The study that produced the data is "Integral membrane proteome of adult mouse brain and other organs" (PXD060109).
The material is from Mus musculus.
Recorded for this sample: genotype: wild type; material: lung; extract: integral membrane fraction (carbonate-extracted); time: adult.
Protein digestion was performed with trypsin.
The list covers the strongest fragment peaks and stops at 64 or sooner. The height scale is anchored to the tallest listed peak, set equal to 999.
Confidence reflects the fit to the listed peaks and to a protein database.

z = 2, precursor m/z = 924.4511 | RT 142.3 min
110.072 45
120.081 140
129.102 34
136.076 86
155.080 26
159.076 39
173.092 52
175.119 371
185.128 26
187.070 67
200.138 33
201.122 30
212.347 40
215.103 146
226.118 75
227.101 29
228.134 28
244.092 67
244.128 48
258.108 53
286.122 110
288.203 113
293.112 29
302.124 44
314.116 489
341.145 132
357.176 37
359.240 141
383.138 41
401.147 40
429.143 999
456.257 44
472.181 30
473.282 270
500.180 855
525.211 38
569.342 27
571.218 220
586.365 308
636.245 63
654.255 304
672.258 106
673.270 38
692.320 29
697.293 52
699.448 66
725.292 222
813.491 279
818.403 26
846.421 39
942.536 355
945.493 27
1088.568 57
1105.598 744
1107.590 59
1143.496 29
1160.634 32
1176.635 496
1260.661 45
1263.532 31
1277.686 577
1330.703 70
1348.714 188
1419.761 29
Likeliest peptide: C[Pyro-carbamidomethyl]AVDAATAYENILNAIR
Reliability: 70%
Next best: something else (confidence 30%)
Observed mass: 1846.888 Da
Ion assignments:
y1 175.119
y2 288.203
y3 359.240
y4 473.282
y5 586.365
y6 699.448
y7 813.491
y8 942.536
y9 1105.598
y10 1176.635
y11 1277.686
y12 1348.714
y13 1419.761
b3 314.116
b4 429.143
b5 500.180
b6 571.218
b7 672.258
y4-NH3 456.257
y5-NH3 569.342
y9-NH3 1088.568
y11-NH3 1260.661
y12-H2O 1330.703
b7-H2O 654.255
b8-H2O 725.292
a3 286.122
a4 401.147
internal AT-H2O 155.080
internal DA-CO 159.076
internal AT 173.092
internal AI 185.128
internal DA 187.070
internal NI-CO 200.138
internal VD 215.103
internal AAT-H2O 226.118
internal NI 228.134
internal EN 244.092
internal AAT 244.128
internal DAA 258.108
internal YE 293.112
internal ENI 357.176
imm Y 136.076